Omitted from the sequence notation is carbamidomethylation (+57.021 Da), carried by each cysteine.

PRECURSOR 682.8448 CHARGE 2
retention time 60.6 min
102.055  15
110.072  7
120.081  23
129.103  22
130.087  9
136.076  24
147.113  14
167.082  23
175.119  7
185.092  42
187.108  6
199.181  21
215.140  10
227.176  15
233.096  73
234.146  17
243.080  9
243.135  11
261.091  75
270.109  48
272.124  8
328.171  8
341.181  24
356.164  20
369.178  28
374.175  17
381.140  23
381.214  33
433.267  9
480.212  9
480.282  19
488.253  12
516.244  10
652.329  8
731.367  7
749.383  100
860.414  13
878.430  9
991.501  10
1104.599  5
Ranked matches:
  EMLLEPGDVFSK [99%]
Modified residues: none
Chemical formula: C61H97N13O20S
Calculated monoisotopic mass: 1363.6694 Da
Error: +4.2 ppm
Backbone bonds with an ion: 9 of 11
Neutral mass: 1363.675 Da
Fragment assignments:
102.055  15 [a1]
110.072  7 [?]
120.081  23 [imm(F)]
129.103  22 [y1-H2O]
130.087  9 [y1-NH3]
136.076  24 [?]
147.113  14 [y1]
167.082  23 [?]
175.119  7 [?]
185.092  42 [?]
187.108  6 [?]
199.181  21 [int LL-CO]
215.140  10 [int LE-CO]
227.176  15 [int LL]
233.096  73 [a2]
234.146  17 [y2]
243.080  9 [b2-H2O]
243.135  11 [int LE]
261.091  75 [b2]
270.109  48 [int PGD]
272.124  8 [int GDV]
328.171  8 [?]
341.181  24 [?]
356.164  20 [b3-H2O]
369.178  28 [int PGDV]
374.175  17 [b3]
381.140  23 [?]
381.214  33 [y3]
433.267  9 [?]
480.212  9 [?]
480.282  19 [y4]
488.253  12 [?]
516.244  10 [int PGDVF]
652.329  8 [y6]
731.367  7 [y7-H2O]
749.383  100 [y7]
860.414  13 [y8-H2O]
878.430  9 [y8]
991.501  10 [?]
1104.599  5 [y10]

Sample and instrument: Comparative genomics of bovine digital dermatitis treponemes, human treponemes and a bovine gastrointestinal treponeme, supported by shotgun proteomics of the sequenced strains grown in routine culture. Proteomes were used to confirm expression of genes unique to bovine strains, such as the phosphate utilisation cluster and the mannuronic acid sugar pathway. Sample conditions: material: cell pellet. Digest: trypsin. Analysis was carried out on Q Exactive.